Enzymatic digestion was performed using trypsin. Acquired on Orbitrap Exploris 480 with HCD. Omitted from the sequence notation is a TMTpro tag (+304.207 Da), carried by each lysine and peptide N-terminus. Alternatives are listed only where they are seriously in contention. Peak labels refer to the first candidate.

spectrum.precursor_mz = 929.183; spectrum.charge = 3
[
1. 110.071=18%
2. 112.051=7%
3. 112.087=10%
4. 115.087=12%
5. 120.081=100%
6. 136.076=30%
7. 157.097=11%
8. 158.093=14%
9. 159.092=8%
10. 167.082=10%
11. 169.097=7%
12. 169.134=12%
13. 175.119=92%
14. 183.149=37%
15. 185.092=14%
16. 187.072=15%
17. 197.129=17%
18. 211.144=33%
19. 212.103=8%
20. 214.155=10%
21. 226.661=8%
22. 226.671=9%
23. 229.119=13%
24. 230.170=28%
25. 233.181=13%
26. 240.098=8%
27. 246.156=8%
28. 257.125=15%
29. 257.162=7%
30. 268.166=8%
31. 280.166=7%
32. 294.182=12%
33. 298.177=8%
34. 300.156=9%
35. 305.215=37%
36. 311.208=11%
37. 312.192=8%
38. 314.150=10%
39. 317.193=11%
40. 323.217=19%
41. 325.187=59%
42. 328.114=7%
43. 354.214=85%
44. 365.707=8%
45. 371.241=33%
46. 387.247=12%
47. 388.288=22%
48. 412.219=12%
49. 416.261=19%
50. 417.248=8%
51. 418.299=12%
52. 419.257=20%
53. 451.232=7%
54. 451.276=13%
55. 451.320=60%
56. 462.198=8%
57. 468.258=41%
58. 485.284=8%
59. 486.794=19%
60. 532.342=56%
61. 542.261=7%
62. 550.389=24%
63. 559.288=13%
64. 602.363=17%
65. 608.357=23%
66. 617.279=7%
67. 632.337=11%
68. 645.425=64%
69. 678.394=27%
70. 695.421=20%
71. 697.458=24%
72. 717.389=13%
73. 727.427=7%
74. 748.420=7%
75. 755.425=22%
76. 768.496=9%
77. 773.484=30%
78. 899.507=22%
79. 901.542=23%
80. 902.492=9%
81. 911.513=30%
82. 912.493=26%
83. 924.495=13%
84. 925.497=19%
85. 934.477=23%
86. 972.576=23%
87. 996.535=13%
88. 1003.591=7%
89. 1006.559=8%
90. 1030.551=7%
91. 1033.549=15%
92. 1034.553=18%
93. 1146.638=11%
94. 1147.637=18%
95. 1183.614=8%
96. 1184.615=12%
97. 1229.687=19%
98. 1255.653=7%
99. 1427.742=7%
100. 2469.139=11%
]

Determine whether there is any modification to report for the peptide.
Negative.

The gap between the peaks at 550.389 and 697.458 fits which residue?
For a gap of 147.069, the match is phenylalanine (F), with residue mass 147.068.

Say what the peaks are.
451.32 = y1 +K, 550.39 = y2 +V, 697.46 = y3 +F, 768.50 = y4 +A, 1229.69 = y8, 419.26 = b1 +N, 532.34 = b2 +I, 645.43 = b3 +I, 773.48 = b4 +Q, 901.54 = b5 +Q, 972.58 = b6 +A, 300.16 = internal-AID, 462.20 = internal-PSYN, 120.08 = F immonium, 136.08 = Y immonium, 305.22 = tag ion

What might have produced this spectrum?
  NIIQQAIDAGEVPSYNAFVK [high, 99%]

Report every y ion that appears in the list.
y1, y2, y3, y4 and y8.

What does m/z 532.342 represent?
Peak at m/z 532.342, assigned b2: the first 2 residues (NI), charge 1+.

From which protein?
DnaJ homolog subfamily C member 9 (DNAJC9, Q8WXX5), residues 161 to 180.